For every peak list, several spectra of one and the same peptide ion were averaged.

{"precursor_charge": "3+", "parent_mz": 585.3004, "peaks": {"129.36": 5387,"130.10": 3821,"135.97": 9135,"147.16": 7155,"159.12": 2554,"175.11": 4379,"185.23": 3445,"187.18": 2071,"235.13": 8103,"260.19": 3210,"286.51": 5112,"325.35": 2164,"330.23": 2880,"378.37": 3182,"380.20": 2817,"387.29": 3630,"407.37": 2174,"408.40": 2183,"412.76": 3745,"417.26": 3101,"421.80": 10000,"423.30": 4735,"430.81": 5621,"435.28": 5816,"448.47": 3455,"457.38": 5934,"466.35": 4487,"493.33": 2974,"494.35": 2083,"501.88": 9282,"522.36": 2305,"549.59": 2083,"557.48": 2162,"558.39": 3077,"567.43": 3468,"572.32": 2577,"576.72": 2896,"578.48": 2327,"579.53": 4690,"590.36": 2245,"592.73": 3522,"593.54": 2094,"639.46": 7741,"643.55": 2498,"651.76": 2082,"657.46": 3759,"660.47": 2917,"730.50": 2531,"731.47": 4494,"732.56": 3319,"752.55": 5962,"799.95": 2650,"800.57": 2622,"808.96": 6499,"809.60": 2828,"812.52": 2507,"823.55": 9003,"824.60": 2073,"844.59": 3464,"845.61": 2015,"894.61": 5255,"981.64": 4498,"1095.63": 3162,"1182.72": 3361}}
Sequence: HPSLHSNSAALSEYIK, very high
Calculated monoisotopic mass: 1752.8795 Da
Intensity explained: 50%
Order taken from the database: S3-L4, S12-E13
Peak annotations:
mz,ion
501.88,b10^2+
823.55,y7
235.13,b2
639.46,y5
147.16,y1
808.96,y15^2+
752.55,y6
435.28,b4
430.81,b8^2+
894.61,y8
423.30,y3
579.53,prec-H2O^3+
981.64,y9
466.35,b9^2+
387.29,b7^2+
1182.72,y11
260.19,y2
1095.63,y10
417.26,b4-H2O
558.39,b11^2+
660.47,y12^2+
330.23,b6^2+
799.95,y15-H2O^2+
572.32,b5
407.37,a4
549.59,b11-H2O^2+
824.60,y7 13C

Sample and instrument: Sample from Zea mays. How were the ions fragmented? By HCD. Fragments were measured at unit resolution, so match them within 0.5 m/z.